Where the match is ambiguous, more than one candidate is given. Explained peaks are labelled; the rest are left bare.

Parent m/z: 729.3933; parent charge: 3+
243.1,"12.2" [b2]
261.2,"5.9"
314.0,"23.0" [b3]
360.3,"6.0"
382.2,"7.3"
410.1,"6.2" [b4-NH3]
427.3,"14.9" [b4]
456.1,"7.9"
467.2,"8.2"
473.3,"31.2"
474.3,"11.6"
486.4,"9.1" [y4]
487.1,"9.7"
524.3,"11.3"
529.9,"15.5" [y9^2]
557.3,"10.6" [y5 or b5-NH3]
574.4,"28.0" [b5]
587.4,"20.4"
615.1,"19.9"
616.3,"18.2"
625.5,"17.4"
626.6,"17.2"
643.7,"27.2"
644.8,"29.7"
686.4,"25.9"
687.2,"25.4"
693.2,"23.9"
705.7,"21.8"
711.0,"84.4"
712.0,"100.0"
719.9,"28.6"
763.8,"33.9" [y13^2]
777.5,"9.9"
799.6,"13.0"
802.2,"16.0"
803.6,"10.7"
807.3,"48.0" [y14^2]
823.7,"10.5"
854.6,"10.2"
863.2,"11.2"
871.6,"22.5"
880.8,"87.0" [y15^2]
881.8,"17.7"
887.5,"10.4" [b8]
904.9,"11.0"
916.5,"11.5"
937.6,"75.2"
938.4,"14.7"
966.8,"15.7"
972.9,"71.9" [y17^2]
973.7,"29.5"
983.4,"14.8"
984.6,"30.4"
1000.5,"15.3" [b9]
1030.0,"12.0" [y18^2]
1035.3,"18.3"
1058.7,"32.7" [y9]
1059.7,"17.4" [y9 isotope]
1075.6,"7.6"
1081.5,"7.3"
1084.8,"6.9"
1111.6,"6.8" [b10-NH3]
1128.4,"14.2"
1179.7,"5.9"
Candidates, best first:
#1 (+57.02)-ANALM(+15.99)SPELKPEQFAVLVR - 0.85
Modifications: carbamidomethylation on the N-terminus and oxidation on M5
Precursor mass error: +0.7 ppm
Matched intensity: 33%
Bonds covered: 10 of 18
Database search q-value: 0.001
Observed mass: 2185.158 Da
Residues whose order the peaks leave open: P7-E8, P11-A15, V16-R19

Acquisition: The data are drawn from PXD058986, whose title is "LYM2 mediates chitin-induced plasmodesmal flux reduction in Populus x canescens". The material is from Populus tremula x Populus alba. Protease for the digest: trypsin. Which instrument? LTQ Orbitrap Velos. Fragment m/z values are accurate only to about 0.5.